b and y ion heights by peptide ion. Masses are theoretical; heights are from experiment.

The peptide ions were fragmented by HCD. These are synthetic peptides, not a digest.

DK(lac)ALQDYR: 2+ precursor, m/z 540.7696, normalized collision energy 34
(175.119 16.6)[y1]  (316.150 34.5)[b2]  (338.182 74.7)[y2]  (347.680 0.4)[y5++]
(387.187 30.6)[b3]  (453.209 8.3)[y3]  (483.256 0.7)[y7++]  (500.271 1.1)[b4]
(581.268 22.4)[y4]  (694.352 45.5)[y5]  (765.389 100.0)[y6]  (965.505 0.6)[y7]

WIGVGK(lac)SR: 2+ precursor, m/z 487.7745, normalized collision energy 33
(175.119 10.0)[y1]  (262.151 1.2)[y2]  (300.171 4.5)[b2]  (357.192 3.0)[b3]
(462.267 1.1)[y3]  (519.289 16.7)[y4]  (618.357 10.4)[y5]  (675.378 100.0)[y6]
(788.462 21.8)[y7]

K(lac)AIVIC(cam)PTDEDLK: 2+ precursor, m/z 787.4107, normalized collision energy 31
(147.113 5.4)[y1]  (260.197 9.3)[y2]  (272.160 75.0)[b2]  (375.224 5.1)[y3]
(385.245 100.0)[b3]  (409.201 0.7)[y7++]  (427.744 0.5)[b7++]  (484.313 26.1)[b4]
(504.266 9.3)[y4]  (597.397 5.3)[b5]  (619.293 5.0)[y5]  (720.341 1.9)[y6]
(757.428 0.1)[b6]  (817.394 43.1)[y7]  (1302.661 0.3)[y11]  (1314.625 0.1)[b11]
(1373.698 0.1)[y12]

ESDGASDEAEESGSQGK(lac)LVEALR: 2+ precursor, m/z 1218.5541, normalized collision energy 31
(175.119 57.5)[y1]  (217.082 9.3)[b2]  (288.203 25.3)[y2]  (332.109 9.1)[b3]
(359.240 45.2)[y3]  (389.130 4.4)[b4]  (460.167 24.7)[b5]  (488.283 100.0)[y4]
(547.199 5.8)[b6]  (587.351 44.5)[y5]  (662.226 10.9)[b7]  (700.435 37.5)[y6]
(791.269 11.6)[b8]  (823.423 1.6)[y15++]  (862.306 6.4)[b9]  (887.945 1.8)[y16++]
(900.551 10.0)[y7]  (925.382 3.4)[b18++]  (957.573 48.6)[y8]  (991.349 9.9)[b10]
(1024.493 2.6)[y19++]  (1085.631 11.5)[y9]  (1120.391 6.4)[b11]  (1131.498 1.1)[b22++]
(1172.663 18.6)[y10]  (1207.423 1.2)[b12]  (1229.685 23.6)[y11]  (1264.445 0.7)[b13]
(1316.717 21.5)[y12]  (1445.759 13.7)[y13]  (1574.802 7.3)[y14]  (1645.839 4.6)[y15]
(1774.882 3.7)[y16]

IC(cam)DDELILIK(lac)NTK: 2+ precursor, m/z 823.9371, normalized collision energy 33
(147.113 8.6)[y1]  (248.160 12.1)[y2]  (362.203 48.0)[y3]  (451.289 2.4)[y7++]
(562.320 100.0)[y4]  (675.404 63.8)[y5]  (788.488 99.6)[y6]  (901.572 73.9)[y7]
(1014.656 37.5)[y8]  (1143.698 15.1)[y9]  (1258.725 17.7)[y10]  (1373.752 39.0)[y11]

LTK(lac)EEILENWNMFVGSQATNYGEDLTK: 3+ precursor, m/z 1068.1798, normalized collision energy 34
(147.113 32.7)[y1]  (215.139 31.8)[b2]  (248.160 19.0)[y2]  (361.245 15.1)[y3]
(476.271 19.9)[y4]  (662.336 50.4)[y6]  (673.340 51.8)[b5]  (786.424 58.2)[b6]
(825.399 46.5)[y7]  (899.508 20.3)[b7]  (939.442 39.6)[y8]  (1040.490 57.4)[y9]
(1046.506 22.1)[b17++]  (1111.527 64.0)[y10]  (1142.594 22.5)[b9]  (1239.585 21.9)[y11]
(1326.617 25.8)[y12]  (1383.639 100.0)[y13]  (1482.707 35.8)[y14]  (1629.776 20.5)[y15]

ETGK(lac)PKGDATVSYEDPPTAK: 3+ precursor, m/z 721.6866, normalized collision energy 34
(147.113 4.4)[y1]  (218.150 3.6)[y2]  (231.098 2.1)[b2]  (257.155 0.9)[y5++]
(319.198 1.5)[y3]  (416.250 7.2)[y4]  (460.722 0.8)[y8++]  (478.738 0.6)[b9++]
(513.303 100.0)[y5]  (529.262 0.7)[b10++]  (604.296 0.9)[y11++]  (628.330 5.8)[y6]
(713.383 2.1)[b6]  (757.373 7.9)[y7]  (770.404 1.5)[b7]  (885.431 1.8)[b8]
(920.436 10.0)[y8]  (938.470 4.0)[y17++]  (956.468 4.0)[b9]  (1007.468 20.7)[y9]
(1057.516 6.5)[b10]  (1106.536 3.5)[y10]  (1156.584 1.9)[b11]  (1207.584 1.3)[y11]
(1243.616 1.3)[b12]